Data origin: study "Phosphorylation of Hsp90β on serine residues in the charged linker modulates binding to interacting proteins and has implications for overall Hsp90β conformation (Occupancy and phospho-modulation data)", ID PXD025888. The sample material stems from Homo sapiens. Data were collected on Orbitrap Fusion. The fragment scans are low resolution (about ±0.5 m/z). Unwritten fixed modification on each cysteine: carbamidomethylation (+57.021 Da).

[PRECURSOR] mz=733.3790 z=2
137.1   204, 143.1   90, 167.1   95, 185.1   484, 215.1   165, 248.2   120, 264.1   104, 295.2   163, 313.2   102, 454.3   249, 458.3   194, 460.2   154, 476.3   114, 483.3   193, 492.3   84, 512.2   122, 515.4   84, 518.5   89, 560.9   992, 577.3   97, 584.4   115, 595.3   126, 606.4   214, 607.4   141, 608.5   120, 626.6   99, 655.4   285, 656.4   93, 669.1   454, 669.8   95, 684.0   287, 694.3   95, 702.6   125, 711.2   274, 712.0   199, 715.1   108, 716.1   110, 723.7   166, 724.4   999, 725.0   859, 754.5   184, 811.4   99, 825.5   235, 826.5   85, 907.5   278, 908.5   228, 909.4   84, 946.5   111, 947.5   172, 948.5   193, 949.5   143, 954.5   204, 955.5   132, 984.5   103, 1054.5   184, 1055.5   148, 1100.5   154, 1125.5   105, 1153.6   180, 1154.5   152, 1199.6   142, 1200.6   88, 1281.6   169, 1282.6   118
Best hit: ETDR[Label:13C(6)15N(4)]EAVATAVQR[Label:13C(6)15N(4)]
ID confidence: confident
PTMs: a heavy SILAC label on R4 and a heavy SILAC label on R13 | Chemical formula: C46[13C]12H100N12[15N]8O23 | Calculated mass: 1464.7436 Da | Error: -0.1 ppm | Matched intensity: 49% | Backbone bonds with an ion: 11 of 12 | Protein: Exocyst complex component 3 (EXOC3, O60645) | Position in protein: 3-15 | Observed mass: 1464.743 Da
Marked peaks: 167.1 = y1-H2O, 185.1 = y1, 295.2 = y2-H2O, 313.2 = y2, 483.3 = y4, 512.2 = b4, 560.9 = y10^2, 584.4 = y5, 655.4 = y6, 656.4 = y6 iso1, 669.1 = y12^2, 694.3 = b6-H2O, 724.4 = precursor-H2O^2, 754.5 = y7, 811.4 = b7, 825.5 = y8, 826.5 = y8 iso1, 954.5 = y9, 955.5 = y9 iso1, 1054.5 = b10, 1055.5 = b10 iso1, 1125.5 = a11, 1153.6 = b11, 1154.5 = b11 iso1, 1281.6 = b12, 1282.6 = b12 iso1